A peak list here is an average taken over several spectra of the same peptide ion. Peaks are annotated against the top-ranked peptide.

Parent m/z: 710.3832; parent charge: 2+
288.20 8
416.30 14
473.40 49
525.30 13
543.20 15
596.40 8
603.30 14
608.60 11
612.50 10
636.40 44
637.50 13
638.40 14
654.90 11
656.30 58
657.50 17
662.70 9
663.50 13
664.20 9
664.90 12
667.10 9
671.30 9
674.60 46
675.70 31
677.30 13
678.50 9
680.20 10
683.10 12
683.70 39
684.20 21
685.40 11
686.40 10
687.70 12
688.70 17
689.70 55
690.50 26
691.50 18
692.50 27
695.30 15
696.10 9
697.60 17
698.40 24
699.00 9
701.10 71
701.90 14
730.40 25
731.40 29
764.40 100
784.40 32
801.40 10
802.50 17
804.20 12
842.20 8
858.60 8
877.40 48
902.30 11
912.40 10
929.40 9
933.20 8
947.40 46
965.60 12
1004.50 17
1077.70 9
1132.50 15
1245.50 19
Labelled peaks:
- y2+, 288.20
- y3+, 416.30
- y4+, 473.40
- y5+, 636.40
- y7+, 764.40
- y8+, 877.40
- y10+, 1077.70
- y11++, 603.30
- b5+, 543.20
- b6+, 656.30
- b8+, 784.40
- b9+, 947.40
- b10+, 1004.50
- b11+, 1132.50
- b12+, 1245.50
- b5-H2O+, 525.30
- b6-H2O+, 638.40
- b7-H2O+, 695.30
- b9-H2O+, 929.40
- precursor-H2O++, 701.10
- y5+ 13C, 637.50
Best hit: DVQSLLGAYGQLR [very strong]
Share of listed intensity explained: 47% | Bond coverage: 9 of 12 | Organism: Schizosaccharomyces pombe | Order not shown by the fragments: D1-V2, S4-L5, G7-A8

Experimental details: organism=Schizosaccharomyces pombe. The method of fragmentation was CID. Low-resolution MS/MS; allow 0.5 m/z on fragment masses.